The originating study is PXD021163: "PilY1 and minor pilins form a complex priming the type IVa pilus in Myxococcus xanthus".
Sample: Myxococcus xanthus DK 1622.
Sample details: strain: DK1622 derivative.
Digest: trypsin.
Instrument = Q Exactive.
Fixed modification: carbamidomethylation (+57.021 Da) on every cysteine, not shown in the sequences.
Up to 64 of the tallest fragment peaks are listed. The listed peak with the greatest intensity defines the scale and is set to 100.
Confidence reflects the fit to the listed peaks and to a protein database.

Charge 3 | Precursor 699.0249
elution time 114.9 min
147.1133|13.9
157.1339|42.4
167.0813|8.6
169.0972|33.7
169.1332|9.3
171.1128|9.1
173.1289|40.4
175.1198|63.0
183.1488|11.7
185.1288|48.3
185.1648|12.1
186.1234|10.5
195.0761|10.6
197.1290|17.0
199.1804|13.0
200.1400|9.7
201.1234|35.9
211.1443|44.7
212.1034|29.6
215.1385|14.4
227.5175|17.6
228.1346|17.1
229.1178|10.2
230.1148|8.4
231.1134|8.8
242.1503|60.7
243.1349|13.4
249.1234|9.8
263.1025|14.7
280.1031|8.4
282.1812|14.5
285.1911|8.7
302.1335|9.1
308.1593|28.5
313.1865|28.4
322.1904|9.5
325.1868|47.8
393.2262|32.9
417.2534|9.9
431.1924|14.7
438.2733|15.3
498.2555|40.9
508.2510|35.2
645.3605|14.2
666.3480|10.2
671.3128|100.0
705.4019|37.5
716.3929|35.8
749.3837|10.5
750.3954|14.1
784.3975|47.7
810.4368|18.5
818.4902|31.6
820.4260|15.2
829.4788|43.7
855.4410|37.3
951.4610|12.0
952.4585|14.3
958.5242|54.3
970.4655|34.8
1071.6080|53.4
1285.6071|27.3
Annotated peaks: 175.1198 is y1 +R | 322.1904 is y2 +F | 393.2262 is y3 +A | 508.2510 is y4 +D | 671.3128 is y5 +Y | 784.3975 is y6 +I | 855.4410 is y7 +A | 970.4655 is y8 +D | 1285.6071 is y11 +PAF | 185.1288 is b2 +AL | 242.1503 is b3 +G | 313.1865 is b4 +A | 810.4368 is b9 | 952.4585 is y8-H2O | 157.1339 is a2 | 285.1911 is a4 | 282.1812 is internal PAI | 431.1924 is internal DPAF | 498.2555 is internal PAITD
Peptide call: ALGAPAITDPAFDAIYDAFR (99%)
Precursor mass error: +5.1 ppm; Cleavages seen: 12 of 19; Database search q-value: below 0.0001; From protein: Sulfatase-modifying factor 1 (MXAN_7471, Q1CVJ8); Position in protein: 78-97; Organism: Myxococcus xanthus